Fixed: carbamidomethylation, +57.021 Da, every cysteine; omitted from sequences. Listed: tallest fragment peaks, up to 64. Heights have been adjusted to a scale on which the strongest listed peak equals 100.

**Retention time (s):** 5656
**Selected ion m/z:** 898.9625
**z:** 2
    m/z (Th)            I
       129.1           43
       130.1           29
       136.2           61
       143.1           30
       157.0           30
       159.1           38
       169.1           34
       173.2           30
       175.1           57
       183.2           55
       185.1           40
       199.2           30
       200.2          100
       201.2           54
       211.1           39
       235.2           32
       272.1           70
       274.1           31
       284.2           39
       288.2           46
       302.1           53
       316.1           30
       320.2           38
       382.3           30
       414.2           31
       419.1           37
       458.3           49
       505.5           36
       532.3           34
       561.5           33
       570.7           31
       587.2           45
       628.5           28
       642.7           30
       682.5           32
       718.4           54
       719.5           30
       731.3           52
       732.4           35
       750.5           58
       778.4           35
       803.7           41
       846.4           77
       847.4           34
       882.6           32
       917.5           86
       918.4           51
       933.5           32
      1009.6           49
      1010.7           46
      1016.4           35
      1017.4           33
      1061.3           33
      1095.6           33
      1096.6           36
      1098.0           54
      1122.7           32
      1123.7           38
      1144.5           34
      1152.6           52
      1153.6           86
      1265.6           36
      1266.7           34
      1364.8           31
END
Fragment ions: 136.2 -> immonium Y | 143.1 -> b2 | 157.0 -> y1-H2O | 175.1 -> y1 | 272.1 -> b3 | 316.1 -> y3-NH3 | 419.1 -> b4 | 532.3 -> b5 | 628.5 -> b6-NH3 | 718.4 -> y7 | 719.5 -> y7 M+1 | 1095.6 -> y10 | 1152.6 -> y11 | 1265.6 -> y12 | 1266.7 -> y12 M+1
Best candidate: AAEFILGYTIGNDVSAR
Certainty: firm
Next best: none in contention
PTMs: none | Calculated mass: 1795.9105 Da | Intensity explained: 23% | Protein match: 5-carboxymethyl-2-hydroxymuconate delta-isomerase (MSMEG_2382, A0QUY6) | Location: 130-146 | Organism: Mycolicibacterium smegmatis | Order taken from the database: Y8-I10, G11-A16

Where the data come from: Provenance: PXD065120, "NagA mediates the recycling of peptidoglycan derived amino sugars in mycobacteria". Biological source: Mycolicibacterium smegmatis. Sample conditions: material: whole cells; medium: Middlebrook 7H9; time: mid-exponential phase (OD600 0.8); genotype: wild type. The sample was digested using trypsin. The instrument was Orbitrap Fusion. The fragment scans are low resolution (about ±0.5 m/z).